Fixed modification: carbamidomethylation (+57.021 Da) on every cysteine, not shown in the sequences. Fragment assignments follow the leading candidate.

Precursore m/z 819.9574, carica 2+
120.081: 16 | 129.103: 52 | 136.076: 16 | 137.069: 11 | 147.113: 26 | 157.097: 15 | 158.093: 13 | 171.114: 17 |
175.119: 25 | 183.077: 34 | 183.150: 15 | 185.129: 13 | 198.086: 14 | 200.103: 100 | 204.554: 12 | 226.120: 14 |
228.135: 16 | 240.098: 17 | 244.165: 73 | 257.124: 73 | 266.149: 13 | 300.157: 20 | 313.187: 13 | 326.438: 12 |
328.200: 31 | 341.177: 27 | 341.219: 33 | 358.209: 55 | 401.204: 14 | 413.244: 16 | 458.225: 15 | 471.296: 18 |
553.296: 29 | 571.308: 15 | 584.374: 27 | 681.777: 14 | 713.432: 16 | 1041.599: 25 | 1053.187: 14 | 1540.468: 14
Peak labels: 147.11 [y1] | 244.17 [y2] | 358.21 [y3] | 471.30 [y4] | 584.37 [y5] | 713.43 [y6] | 1041.60 [y10] | 200.10 [b2] | 257.12 [b3] | 129.10 [y1-H2O] | 341.18 [y3-NH3] | 183.08 [b2-NH3] | 240.10 [b3-NH3] | 157.10 [int(GV)] | 171.11 [int(LG)] | 228.14 [int(IN)] | 300.16 [int(ELG)] | 341.22 [int(LIN)] | 401.20 [int(ELGT)]
Rank 1: AQGVELGTGIELINPK - firm
Calculated monoisotopic mass: 1637.8988 Da
Precursor mass error: +0.9 ppm
Intensity explained: 66%
Backbone bonds with an ion: 9 of 15
Protein match: Phosphate acetyltransferase (pta, B4EZE0)
Position in protein: 445-460
Protein's organism: Proteus mirabilis
Measured neutral mass: 1637.900 Da
Peptide ends: one end was not made by the enzyme

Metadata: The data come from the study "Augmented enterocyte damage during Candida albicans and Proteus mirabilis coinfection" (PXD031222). The study covers Candida albicans and Proteus mirabilis HI4320. Experimental condition: strain: HI4320; medium: KBM cell culture medium; treatment: none (unconditioned medium); time: 5 h. The digesting enzyme was trypsin. The spectra were recorded on Q Exactive HF.